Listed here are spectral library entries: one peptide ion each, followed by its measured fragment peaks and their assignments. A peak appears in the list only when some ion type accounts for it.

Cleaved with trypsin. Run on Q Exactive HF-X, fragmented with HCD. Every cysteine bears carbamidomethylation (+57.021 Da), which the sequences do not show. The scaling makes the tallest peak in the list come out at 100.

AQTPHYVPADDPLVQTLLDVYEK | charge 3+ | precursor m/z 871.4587
101.0729 8 Q immonium
129.1041 8 y1-H2O
147.1149 21 y1
183.1517 29 int(PL-CO)
200.1058 20 b2
211.1471 29 int(PL)
212.1061 11 int(QT-H2O)
228.1376 18 int(VQ)
230.1168 13 int(QT)
258.1485 13 y2-H2O
276.1591 20 y2
284.1279 16 b3-NH3
310.2172 12 int(PLV)
326.1740 9 int(DPL)
399.1567 53 int(PADD)
438.2741 9 int(PLVQ)
439.2227 54 y3
496.2103 18 int(PADDP)
538.2947 39 y4
545.8008 20 y9-H2O++
589.2765 14 b11-H2O++
598.2843 32 b11++
609.2950 8 int(PADDPL)
637.8030 15 b12-H2O++
638.2984 15 b12-NH3++
646.8082 81 b12++
653.3226 58 y5
698.3353 23 b6
703.3492 39 b13++
709.4130 22 y12++
752.8837 15 b14++
766.4075 73 y6
769.4064 8 a7
779.3916 13 b7-H2O
797.4045 94 b7
858.4360 8 b16-H2O++
879.4946 50 y7
980.5424 88 y8
1080.5283 16 b10
1090.5928 21 y9-H2O
1091.5790 50 y9-NH3
1108.6023 83 y9
1177.5422 11 b11-H2O
1189.6573 8 y10-H2O
1195.5532 100 b11
1207.6719 52 y10
1405.6932 27 b13
1504.7639 14 b14
ID confidence: 99%